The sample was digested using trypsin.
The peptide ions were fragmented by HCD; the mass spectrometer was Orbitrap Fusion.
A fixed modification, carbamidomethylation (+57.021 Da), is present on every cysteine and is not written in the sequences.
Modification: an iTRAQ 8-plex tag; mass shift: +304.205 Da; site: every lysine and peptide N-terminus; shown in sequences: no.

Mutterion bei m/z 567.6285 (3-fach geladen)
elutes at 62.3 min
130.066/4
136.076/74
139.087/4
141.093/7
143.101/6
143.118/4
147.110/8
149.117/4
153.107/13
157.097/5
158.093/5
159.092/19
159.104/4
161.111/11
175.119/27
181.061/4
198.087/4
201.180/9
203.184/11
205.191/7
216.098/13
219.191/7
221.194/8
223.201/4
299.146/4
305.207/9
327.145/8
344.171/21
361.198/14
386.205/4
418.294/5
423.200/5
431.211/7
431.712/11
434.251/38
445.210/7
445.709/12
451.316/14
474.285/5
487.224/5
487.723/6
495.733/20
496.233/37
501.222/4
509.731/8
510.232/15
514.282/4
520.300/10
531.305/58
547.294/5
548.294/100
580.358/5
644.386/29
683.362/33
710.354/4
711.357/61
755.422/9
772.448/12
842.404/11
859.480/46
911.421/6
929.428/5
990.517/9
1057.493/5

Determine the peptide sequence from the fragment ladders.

With a charge of 3+, the precursor at m/z 567.6285 amounts to 1699.864 Da as a neutral molecule.

y series (read from the C-terminus; start 19.018, water plus a proton):
y1 175.119: +156.101 = R
y2 361.198: +186.079 = W
y3 474.285: +113.087 = L/I
y4 531.305: +57.020 = G
y5 644.386: +113.081 = L/I
y6 772.448: +128.062 = Q
y7 859.480: +87.032 = S
y8 990.517: +131.037 = M
Interval from the last y ion to the full peptide (MH+): 710.35 = an unresolved gap

The b series goes from the N-terminus, and its starting value is a proton (1.007):
b1 434.251: +433.244 = E with the terminal +304.21
b2 548.294: +114.043 = N
b3 711.357: +163.063 = Y
b4 842.404: +131.047 = M
b5 929.428: +87.024 = S
b6 1057.493: +128.065 = Q

We match the spectrum to ENYMSQLGIWR, calculated mass 1699.866 Da. The ladders do not distinguish L from I.

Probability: 0.99
Annotation:
548.294,b_2
136.076,imm Y
711.357,b_3
531.305,y_4
859.480,y_7
434.251,b_1
683.362,a_3
644.386,y_5
175.119,y_1
344.171,y_2-NH3
159.092,imm W
361.198,y_2
216.098,internal SQ
772.448,y_6
842.404,b_4
520.300,a_2
990.517,y_8
755.422,y_6-NH3
911.421,b_5-H2O
474.285,y_3
929.428,b_5
1057.493,b_6
158.093,y_1-NH3
386.205,internal SQLG
514.282,y_4-NH3
198.087,internal SQ-H2O